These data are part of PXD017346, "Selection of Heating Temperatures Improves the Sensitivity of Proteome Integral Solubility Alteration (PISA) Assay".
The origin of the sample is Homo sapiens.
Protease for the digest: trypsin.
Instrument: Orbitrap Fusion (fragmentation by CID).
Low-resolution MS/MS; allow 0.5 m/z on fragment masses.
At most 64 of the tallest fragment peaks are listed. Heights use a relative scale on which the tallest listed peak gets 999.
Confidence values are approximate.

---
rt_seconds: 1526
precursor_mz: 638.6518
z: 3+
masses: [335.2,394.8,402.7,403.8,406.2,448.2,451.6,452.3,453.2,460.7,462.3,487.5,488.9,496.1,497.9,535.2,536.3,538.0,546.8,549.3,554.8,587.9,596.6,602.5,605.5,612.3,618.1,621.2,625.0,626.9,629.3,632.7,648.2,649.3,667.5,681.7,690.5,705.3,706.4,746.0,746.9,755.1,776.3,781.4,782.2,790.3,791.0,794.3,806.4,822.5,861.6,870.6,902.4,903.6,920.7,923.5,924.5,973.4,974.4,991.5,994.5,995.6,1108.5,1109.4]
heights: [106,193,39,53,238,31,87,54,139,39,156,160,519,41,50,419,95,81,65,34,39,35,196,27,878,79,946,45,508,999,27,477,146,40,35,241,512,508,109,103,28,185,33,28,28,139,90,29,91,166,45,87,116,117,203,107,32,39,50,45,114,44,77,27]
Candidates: {"(tmt)-AFTSWTANTGIEAC(cam)R": "99%"}
Formula: C80[13C]4H129N22[15N]O26S; Organism: Homo sapiens; Measured neutral mass: 1912.934 Da; Residues the ladder does not order: A1-F2, S4-W5
Ions assigned: 335.2 (y2), 406.2 (y3), 535.2 (y4), 648.2 (y5), 705.3 (y6), 806.4 (y7), 403.8 (y7 2+), 460.7 (y8 2+), 991.5 (y9), 546.8 (y10 2+), 448.2 (b2), 549.3 (b3), 822.5 (b5), 923.5 (b6), 462.3 (b6 2+), 994.5 (b7), 497.9 (b7 2+), 1108.5 (b8), 554.8 (b8 2+), 605.5 (b9 2+), 690.5 (b11 2+), 755.1 (b12 2+), 790.3 (b13 2+), 870.6 (b14 2+), 394.8 (y7-H2O 2+), 902.4 (y8-H2O), 973.4 (y9-H2O), 974.4 (y9-NH3), 538.0 (y10-H2O 2+), 488.9 (b7-H2O 2+), 596.6 (b9-H2O 2+), 625.0 (b10-H2O 2+), 746.0 (b12-H2O 2+), 781.4 (b13-H2O 2+), 632.7 (prec-H2O 3+), 536.3 (y4 isotope), 649.3 (y5 isotope), 706.4 (y6 isotope), 924.5 (b6 isotope), 995.6 (b7 isotope), 1109.4 (b8 isotope)